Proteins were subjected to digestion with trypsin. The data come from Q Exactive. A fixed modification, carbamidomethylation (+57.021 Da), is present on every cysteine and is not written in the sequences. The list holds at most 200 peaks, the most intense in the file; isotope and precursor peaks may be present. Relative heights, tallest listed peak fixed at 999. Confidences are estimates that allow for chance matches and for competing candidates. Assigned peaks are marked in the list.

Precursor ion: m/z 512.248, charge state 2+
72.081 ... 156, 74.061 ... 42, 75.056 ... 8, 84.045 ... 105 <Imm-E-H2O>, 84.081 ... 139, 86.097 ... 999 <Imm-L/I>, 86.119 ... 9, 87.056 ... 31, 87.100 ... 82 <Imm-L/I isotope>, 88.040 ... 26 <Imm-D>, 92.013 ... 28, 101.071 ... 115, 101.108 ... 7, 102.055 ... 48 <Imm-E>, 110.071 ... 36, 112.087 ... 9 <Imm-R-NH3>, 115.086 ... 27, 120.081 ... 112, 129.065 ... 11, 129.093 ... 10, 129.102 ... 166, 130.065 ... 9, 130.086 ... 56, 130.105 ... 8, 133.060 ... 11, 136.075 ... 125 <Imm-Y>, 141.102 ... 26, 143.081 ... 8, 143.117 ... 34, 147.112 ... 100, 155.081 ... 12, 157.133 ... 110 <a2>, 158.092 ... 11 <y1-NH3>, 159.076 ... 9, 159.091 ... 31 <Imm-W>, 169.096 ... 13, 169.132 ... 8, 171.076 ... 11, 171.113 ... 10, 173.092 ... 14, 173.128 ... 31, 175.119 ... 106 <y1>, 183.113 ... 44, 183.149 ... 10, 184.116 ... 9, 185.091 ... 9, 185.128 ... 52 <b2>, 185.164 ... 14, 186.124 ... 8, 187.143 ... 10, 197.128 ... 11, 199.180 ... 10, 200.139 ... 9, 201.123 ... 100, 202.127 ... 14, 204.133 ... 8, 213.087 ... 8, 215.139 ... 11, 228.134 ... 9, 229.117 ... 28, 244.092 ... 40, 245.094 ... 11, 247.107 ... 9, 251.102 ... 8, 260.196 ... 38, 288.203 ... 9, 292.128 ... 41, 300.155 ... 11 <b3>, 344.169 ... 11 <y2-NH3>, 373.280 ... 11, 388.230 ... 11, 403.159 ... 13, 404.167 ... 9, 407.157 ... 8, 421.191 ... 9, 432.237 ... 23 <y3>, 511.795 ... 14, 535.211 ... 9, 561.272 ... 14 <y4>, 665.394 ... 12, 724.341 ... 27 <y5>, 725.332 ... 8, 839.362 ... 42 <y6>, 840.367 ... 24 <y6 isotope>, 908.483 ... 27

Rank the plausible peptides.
{"LADYEAWR": "confident, 98%"}

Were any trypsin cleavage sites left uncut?
The peptide contains none.